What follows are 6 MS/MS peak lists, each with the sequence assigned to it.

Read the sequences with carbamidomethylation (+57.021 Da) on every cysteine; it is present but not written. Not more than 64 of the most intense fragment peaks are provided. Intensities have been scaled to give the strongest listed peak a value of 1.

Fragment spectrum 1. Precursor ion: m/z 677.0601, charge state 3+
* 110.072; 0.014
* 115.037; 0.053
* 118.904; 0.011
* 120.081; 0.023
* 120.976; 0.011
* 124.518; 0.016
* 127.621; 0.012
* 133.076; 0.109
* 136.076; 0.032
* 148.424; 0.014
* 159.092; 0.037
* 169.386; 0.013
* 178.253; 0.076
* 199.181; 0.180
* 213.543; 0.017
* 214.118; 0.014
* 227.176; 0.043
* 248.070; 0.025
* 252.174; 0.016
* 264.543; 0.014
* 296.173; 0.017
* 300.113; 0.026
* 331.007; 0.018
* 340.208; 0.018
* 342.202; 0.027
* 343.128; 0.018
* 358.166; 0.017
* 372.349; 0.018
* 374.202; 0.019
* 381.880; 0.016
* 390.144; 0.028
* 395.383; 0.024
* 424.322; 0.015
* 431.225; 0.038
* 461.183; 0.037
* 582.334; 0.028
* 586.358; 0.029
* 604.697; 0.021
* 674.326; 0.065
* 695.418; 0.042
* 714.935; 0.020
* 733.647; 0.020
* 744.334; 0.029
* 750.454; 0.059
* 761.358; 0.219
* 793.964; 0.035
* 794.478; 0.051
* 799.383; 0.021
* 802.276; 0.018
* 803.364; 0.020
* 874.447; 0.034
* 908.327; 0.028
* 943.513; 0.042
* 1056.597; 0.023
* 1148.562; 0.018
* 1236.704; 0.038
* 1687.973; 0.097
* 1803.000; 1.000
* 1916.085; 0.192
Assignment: IIDTSLTR(+10)DPLVIELGQK(+8) - confident
Share of listed intensity explained: 54%
Protein match: Peptidyl-prolyl cis-trans isomerase FKBP11 (FKBP11, Q9NYL4)
Assignments:
* 110.072; 0.014 ?
* 115.037; 0.053 ?
* 118.904; 0.011 ?
* 120.081; 0.023 ?
* 120.976; 0.011 ?
* 124.518; 0.016 ?
* 127.621; 0.012 ?
* 133.076; 0.109 ?
* 136.076; 0.032 ?
* 148.424; 0.014 ?
* 159.092; 0.037 ?
* 169.386; 0.013 ?
* 178.253; 0.076 ?
* 199.181; 0.180 a2
* 213.543; 0.017 ?
* 214.118; 0.014 ?
* 227.176; 0.043 b2
* 248.070; 0.025 ?
* 252.174; 0.016 ?
* 264.543; 0.014 ?
* 296.173; 0.017 ?
* 300.113; 0.026 ?
* 331.007; 0.018 ?
* 340.208; 0.018 y3
* 342.202; 0.027 b3
* 343.128; 0.018 ?
* 358.166; 0.017 ?
* 372.349; 0.018 ?
* 374.202; 0.019 ?
* 381.880; 0.016 ?
* 390.144; 0.028 ?
* 395.383; 0.024 ?
* 424.322; 0.015 ?
* 431.225; 0.038 ?
* 461.183; 0.037 ?
* 582.334; 0.028 y5
* 586.358; 0.029 ?
* 604.697; 0.021 ?
* 674.326; 0.065 ?
* 695.418; 0.042 y6
* 714.935; 0.020 ?
* 733.647; 0.020 ?
* 744.334; 0.029 ?
* 750.454; 0.059 y13(2+)
* 761.358; 0.219 ?
* 793.964; 0.035 y14(2+)
* 794.478; 0.051 ?
* 799.383; 0.021 ?
* 802.276; 0.018 ?
* 803.364; 0.020 ?
* 874.447; 0.034 ?
* 908.327; 0.028 ?
* 943.513; 0.042 ?
* 1056.597; 0.023 ?
* 1148.562; 0.018 ?
* 1236.704; 0.038 ?
* 1687.973; 0.097 y15
* 1803.000; 1.000 y16
* 1916.085; 0.192 y17

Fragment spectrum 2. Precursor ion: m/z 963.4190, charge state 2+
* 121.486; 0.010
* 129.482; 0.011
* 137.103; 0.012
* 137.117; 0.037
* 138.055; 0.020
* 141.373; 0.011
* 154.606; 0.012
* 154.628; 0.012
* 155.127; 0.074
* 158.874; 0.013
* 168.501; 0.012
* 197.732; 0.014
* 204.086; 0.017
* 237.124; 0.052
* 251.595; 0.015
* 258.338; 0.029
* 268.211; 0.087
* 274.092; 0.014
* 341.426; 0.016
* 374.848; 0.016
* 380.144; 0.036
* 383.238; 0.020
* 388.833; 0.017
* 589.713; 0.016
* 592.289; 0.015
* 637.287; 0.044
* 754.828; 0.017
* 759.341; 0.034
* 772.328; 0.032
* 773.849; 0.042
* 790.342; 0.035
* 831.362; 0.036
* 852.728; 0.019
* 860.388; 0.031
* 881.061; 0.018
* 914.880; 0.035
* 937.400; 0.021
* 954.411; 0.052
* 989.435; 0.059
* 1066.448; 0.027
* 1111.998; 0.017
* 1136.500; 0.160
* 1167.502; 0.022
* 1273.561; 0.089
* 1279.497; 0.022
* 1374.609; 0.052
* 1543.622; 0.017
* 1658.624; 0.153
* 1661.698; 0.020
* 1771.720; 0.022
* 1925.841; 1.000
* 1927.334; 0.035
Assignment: TYDATTHFETTCDDIK(+8) - confident
Share of listed intensity explained: 83%
Protein match: Rab GDP dissociation inhibitor beta (GDI2, P50395)
Assignments:
* 121.486; 0.010 ?
* 129.482; 0.011 ?
* 137.103; 0.012 ?
* 137.117; 0.037 y1-H2O
* 138.055; 0.020 ?
* 141.373; 0.011 ?
* 154.606; 0.012 ?
* 154.628; 0.012 ?
* 155.127; 0.074 y1
* 158.874; 0.013 ?
* 168.501; 0.012 ?
* 197.732; 0.014 ?
* 204.086; 0.017 ?
* 237.124; 0.052 a2
* 251.595; 0.015 ?
* 258.338; 0.029 ?
* 268.211; 0.087 y2
* 274.092; 0.014 ?
* 341.426; 0.016 ?
* 374.848; 0.016 ?
* 380.144; 0.036 b3
* 383.238; 0.020 y3
* 388.833; 0.017 ?
* 589.713; 0.016 ?
* 592.289; 0.015 ?
* 637.287; 0.044 y10(2+)
* 754.828; 0.017 ?
* 759.341; 0.034 y6
* 772.328; 0.032 b7-H2O
* 773.849; 0.042 y13(2+)
* 790.342; 0.035 b7
* 831.362; 0.036 y14(2+)
* 852.728; 0.019 ?
* 860.388; 0.031 y7
* 881.061; 0.018 ?
* 914.880; 0.035 ?
* 937.400; 0.021 b8
* 954.411; 0.052 prec-H2O(2+)
* 989.435; 0.059 y8
* 1066.448; 0.027 b9
* 1111.998; 0.017 ?
* 1136.500; 0.160 y9
* 1167.502; 0.022 b10
* 1273.561; 0.089 y10
* 1279.497; 0.022 ?
* 1374.609; 0.052 y11
* 1543.622; 0.017 ?
* 1658.624; 0.153 b14
* 1661.698; 0.020 y14
* 1771.720; 0.022 b15
* 1925.841; 1.000 prec
* 1927.334; 0.035 ?

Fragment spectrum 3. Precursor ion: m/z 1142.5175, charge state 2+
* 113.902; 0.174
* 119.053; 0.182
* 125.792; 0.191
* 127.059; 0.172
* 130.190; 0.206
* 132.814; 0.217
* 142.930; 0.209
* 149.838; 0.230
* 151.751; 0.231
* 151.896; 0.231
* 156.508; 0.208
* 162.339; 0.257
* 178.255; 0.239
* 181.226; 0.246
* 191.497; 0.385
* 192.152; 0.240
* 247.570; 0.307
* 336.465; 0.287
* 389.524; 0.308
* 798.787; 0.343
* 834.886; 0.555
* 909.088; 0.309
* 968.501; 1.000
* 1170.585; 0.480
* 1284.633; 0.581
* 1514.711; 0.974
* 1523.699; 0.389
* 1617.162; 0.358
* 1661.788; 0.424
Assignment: LCYDAFTENMAGENQLLER(+10) - probable
Share of listed intensity explained: 35%
Protein match: DNA-dependent protein kinase catalytic subunit (PRKDC, P78527)
Assignments:
* 113.902; 0.174 ?
* 119.053; 0.182 ?
* 125.792; 0.191 ?
* 127.059; 0.172 ?
* 130.190; 0.206 ?
* 132.814; 0.217 ?
* 142.930; 0.209 ?
* 149.838; 0.230 ?
* 151.751; 0.231 ?
* 151.896; 0.231 ?
* 156.508; 0.208 ?
* 162.339; 0.257 ?
* 178.255; 0.239 ?
* 181.226; 0.246 ?
* 191.497; 0.385 ?
* 192.152; 0.240 ?
* 247.570; 0.307 ?
* 336.465; 0.287 ?
* 389.524; 0.308 ?
* 798.787; 0.343 ?
* 834.886; 0.555 ?
* 909.088; 0.309 ?
* 968.501; 1.000 y8
* 1170.585; 0.480 y10
* 1284.633; 0.581 y11
* 1514.711; 0.974 y13
* 1523.699; 0.389 ?
* 1617.162; 0.358 ?
* 1661.788; 0.424 y14

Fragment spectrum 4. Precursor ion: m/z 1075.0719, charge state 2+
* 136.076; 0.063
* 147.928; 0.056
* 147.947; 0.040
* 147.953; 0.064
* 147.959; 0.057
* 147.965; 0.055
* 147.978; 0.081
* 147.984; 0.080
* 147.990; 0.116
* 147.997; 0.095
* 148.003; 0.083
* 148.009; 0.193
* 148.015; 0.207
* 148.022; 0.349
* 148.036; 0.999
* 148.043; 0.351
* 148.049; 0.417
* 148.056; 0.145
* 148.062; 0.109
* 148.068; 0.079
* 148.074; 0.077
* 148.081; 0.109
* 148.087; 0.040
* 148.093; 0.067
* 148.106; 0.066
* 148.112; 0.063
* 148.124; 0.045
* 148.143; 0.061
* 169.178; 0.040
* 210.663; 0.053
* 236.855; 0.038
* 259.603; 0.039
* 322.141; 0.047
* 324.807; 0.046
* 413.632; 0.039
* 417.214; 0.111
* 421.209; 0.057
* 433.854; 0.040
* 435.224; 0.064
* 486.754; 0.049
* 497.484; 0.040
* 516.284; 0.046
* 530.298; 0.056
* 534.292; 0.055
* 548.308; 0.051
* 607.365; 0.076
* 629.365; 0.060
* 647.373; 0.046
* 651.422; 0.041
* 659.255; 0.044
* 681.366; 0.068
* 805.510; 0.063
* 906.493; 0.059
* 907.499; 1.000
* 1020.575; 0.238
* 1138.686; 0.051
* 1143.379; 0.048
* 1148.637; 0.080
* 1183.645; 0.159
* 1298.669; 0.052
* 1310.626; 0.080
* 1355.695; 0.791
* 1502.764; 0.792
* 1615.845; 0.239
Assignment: VSYALLFGDYLPQNIQAAR(+10) - probable
Share of listed intensity explained: 41%
Protein match: Protein sel-1 homolog 1 (SEL1L, Q9UBV2)
Assignments:
* 136.076; 0.063 immonium Y
* 147.928; 0.056 ?
* 147.947; 0.040 ?
* 147.953; 0.064 ?
* 147.959; 0.057 ?
* 147.965; 0.055 ?
* 147.978; 0.081 ?
* 147.984; 0.080 ?
* 147.990; 0.116 ?
* 147.997; 0.095 ?
* 148.003; 0.083 ?
* 148.009; 0.193 ?
* 148.015; 0.207 ?
* 148.022; 0.349 ?
* 148.036; 0.999 ?
* 148.043; 0.351 ?
* 148.049; 0.417 ?
* 148.056; 0.145 ?
* 148.062; 0.109 ?
* 148.068; 0.079 ?
* 148.074; 0.077 ?
* 148.081; 0.109 ?
* 148.087; 0.040 ?
* 148.093; 0.067 ?
* 148.106; 0.066 ?
* 148.112; 0.063 ?
* 148.124; 0.045 ?
* 148.143; 0.061 ?
* 169.178; 0.040 ?
* 210.663; 0.053 ?
* 236.855; 0.038 ?
* 259.603; 0.039 ?
* 322.141; 0.047 int. SYA
* 324.807; 0.046 ?
* 413.632; 0.039 ?
* 417.214; 0.111 ?
* 421.209; 0.057 b4
* 433.854; 0.040 ?
* 435.224; 0.064 int. SYAL
* 486.754; 0.049 ?
* 497.484; 0.040 ?
* 516.284; 0.046 b5-H2O
* 530.298; 0.056 ?
* 534.292; 0.055 b5
* 548.308; 0.051 ?
* 607.365; 0.076 ?
* 629.365; 0.060 b6-H2O
* 647.373; 0.046 b6
* 651.422; 0.041 ?
* 659.255; 0.044 ?
* 681.366; 0.068 ?
* 805.510; 0.063 ?
* 906.493; 0.059 ?
* 907.499; 1.000 y8
* 1020.575; 0.238 y9
* 1138.686; 0.051 ?
* 1143.379; 0.048 ?
* 1148.637; 0.080 ?
* 1183.645; 0.159 y10
* 1298.669; 0.052 y11
* 1310.626; 0.080 ?
* 1355.695; 0.791 y12
* 1502.764; 0.792 y13
* 1615.845; 0.239 y14

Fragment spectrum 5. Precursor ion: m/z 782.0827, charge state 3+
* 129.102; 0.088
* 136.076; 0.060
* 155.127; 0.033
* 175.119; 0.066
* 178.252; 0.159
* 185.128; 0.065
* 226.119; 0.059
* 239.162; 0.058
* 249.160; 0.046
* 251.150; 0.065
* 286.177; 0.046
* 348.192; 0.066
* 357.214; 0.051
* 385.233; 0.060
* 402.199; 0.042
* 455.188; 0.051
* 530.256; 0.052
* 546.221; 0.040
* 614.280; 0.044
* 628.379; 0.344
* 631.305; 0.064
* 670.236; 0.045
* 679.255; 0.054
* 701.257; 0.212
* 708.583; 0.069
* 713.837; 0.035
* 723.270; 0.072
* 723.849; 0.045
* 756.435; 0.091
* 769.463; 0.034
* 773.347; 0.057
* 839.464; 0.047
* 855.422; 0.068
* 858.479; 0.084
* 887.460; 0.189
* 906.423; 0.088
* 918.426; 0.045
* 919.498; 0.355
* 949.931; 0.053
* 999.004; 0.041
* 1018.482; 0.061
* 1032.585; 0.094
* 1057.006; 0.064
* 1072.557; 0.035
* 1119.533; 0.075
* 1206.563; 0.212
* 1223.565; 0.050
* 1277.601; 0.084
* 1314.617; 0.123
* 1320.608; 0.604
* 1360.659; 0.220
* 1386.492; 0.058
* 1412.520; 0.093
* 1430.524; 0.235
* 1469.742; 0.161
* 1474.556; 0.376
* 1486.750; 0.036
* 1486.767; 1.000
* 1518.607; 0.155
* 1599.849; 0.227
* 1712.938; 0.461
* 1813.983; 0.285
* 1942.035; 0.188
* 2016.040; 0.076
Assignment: ASDKQTLLPNDQLYQPLKDR with an M+1 precursor - confident
Share of listed intensity explained: 46%
Protein match: T-cell surface glycoprotein CD3 gamma chain (CD3G, P09693)
Assignments:
* 129.102; 0.088 ?
* 136.076; 0.060 immonium Y
* 155.127; 0.033 ?
* 175.119; 0.066 y1
* 178.252; 0.159 ?
* 185.128; 0.065 ?
* 226.119; 0.059 int. QP
* 239.162; 0.058 ?
* 249.160; 0.046 ?
* 251.150; 0.065 ?
* 286.177; 0.046 ?
* 348.192; 0.066 ?
* 357.214; 0.051 int. LKD
* 385.233; 0.060 ?
* 402.199; 0.042 b4
* 455.188; 0.051 int. PNDQ
* 530.256; 0.052 b5
* 546.221; 0.040 ?
* 614.280; 0.044 b6-NH3
* 628.379; 0.344 y5
* 631.305; 0.064 b6
* 670.236; 0.045 ?
* 679.255; 0.054 ?
* 701.257; 0.212 ?
* 708.583; 0.069 ?
* 713.837; 0.035 ?
* 723.270; 0.072 ?
* 723.849; 0.045 ?
* 756.435; 0.091 y6
* 769.463; 0.034 ?
* 773.347; 0.057 ?
* 839.464; 0.047 b8-H2O
* 855.422; 0.068 ?
* 858.479; 0.084 ?
* 887.460; 0.189 ?
* 906.423; 0.088 ?
* 918.426; 0.045 ?
* 919.498; 0.355 y7
* 949.931; 0.053 ?
* 999.004; 0.041 ?
* 1018.482; 0.061 ?
* 1032.585; 0.094 y8
* 1057.006; 0.064 ?
* 1072.557; 0.035 ?
* 1119.533; 0.075 ?
* 1206.563; 0.212 ?
* 1223.565; 0.050 ?
* 1277.601; 0.084 ?
* 1314.617; 0.123 ?
* 1320.608; 0.604 ?
* 1360.659; 0.220 ?
* 1386.492; 0.058 ?
* 1412.520; 0.093 ?
* 1430.524; 0.235 ?
* 1469.742; 0.161 y12-NH3
* 1474.556; 0.376 ?
* 1486.750; 0.036 ?
* 1486.767; 1.000 y12
* 1518.607; 0.155 ?
* 1599.849; 0.227 y13
* 1712.938; 0.461 y14
* 1813.983; 0.285 y15
* 1942.035; 0.188 y16
* 2016.040; 0.076 ?

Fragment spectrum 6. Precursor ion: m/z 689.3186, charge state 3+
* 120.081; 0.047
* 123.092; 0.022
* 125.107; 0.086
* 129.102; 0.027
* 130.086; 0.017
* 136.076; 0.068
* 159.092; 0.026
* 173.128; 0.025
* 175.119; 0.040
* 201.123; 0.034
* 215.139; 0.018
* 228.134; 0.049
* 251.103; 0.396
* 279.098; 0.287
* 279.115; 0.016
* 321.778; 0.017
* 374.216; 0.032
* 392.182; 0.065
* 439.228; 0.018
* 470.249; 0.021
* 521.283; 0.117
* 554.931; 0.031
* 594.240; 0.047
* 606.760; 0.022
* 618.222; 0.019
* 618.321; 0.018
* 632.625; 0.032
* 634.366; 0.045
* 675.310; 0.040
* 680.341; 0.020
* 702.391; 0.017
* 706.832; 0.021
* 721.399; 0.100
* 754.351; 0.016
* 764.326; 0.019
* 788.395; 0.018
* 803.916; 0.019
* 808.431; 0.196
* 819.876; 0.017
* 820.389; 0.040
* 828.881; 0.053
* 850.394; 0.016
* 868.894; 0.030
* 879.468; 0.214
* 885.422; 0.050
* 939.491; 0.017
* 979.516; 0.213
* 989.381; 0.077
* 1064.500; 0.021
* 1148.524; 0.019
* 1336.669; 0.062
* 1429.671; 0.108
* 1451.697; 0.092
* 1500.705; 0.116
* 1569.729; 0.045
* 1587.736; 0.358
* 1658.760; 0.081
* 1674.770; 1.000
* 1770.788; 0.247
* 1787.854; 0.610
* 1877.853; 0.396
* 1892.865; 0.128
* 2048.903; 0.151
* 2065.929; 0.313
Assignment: DYLSSATDNPTASSLFAQR, carrying a sodium ion in place of a proton (+21.982 Da) at an undetermined site - probable
Protein match: Unconventional myosin-Ig (MYO1G, B0I1T2)
Assignments:
* 120.081; 0.047 immonium F
* 123.092; 0.022 ?
* 125.107; 0.086 ?
* 129.102; 0.027 ?
* 130.086; 0.017 ?
* 136.076; 0.068 immonium Y
* 159.092; 0.026 ?
* 173.128; 0.025 int. LS-CO
* 175.119; 0.040 y1
* 201.123; 0.034 int. LS
* 215.139; 0.018 ?
* 228.134; 0.049 ?
* 251.103; 0.396 a2
* 279.098; 0.287 b2
* 279.115; 0.016 ?
* 321.778; 0.017 ?
* 374.216; 0.032 y3
* 392.182; 0.065 b3
* 439.228; 0.018 ?
* 470.249; 0.021 ?
* 521.283; 0.117 y4
* 554.931; 0.031 ?
* 594.240; 0.047 ?
* 606.760; 0.022 ?
* 618.222; 0.019 ?
* 618.321; 0.018 ?
* 632.625; 0.032 ?
* 634.366; 0.045 y5
* 675.310; 0.040 ?
* 680.341; 0.020 ?
* 702.391; 0.017 ?
* 706.832; 0.021 y13-NH3(2+)
* 721.399; 0.100 y6
* 754.351; 0.016 ?
* 764.326; 0.019 ?
* 788.395; 0.018 ?
* 803.916; 0.019 ?
* 808.431; 0.196 y7
* 819.876; 0.017 ?
* 820.389; 0.040 ?
* 828.881; 0.053 y16-H2O(2+)
* 850.394; 0.016 ?
* 868.894; 0.030 ?
* 879.468; 0.214 y8
* 885.422; 0.050 y17-H2O(2+)
* 939.491; 0.017 ?
* 979.516; 0.213 ?
* 989.381; 0.077 b9
* 1064.500; 0.021 ?
* 1148.524; 0.019 ?
* 1336.669; 0.062 ?
* 1429.671; 0.108 y13
* 1451.697; 0.092 ?
* 1500.705; 0.116 y14
* 1569.729; 0.045 y15-H2O
* 1587.736; 0.358 y15
* 1658.760; 0.081 ?
* 1674.770; 1.000 y16
* 1770.788; 0.247 ?
* 1787.854; 0.610 y17
* 1877.853; 0.396 ?
* 1892.865; 0.128 ?
* 2048.903; 0.151 ?
* 2065.929; 0.313 ?

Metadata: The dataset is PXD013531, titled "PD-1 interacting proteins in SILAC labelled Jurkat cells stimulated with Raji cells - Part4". Species of origin: Homo sapiens. The digest was prepared with trypsin. Mass spectrometer: Orbitrap Fusion Lumos. Fragment peaks have been charge-reduced to 1+ wherever their charge could be determined.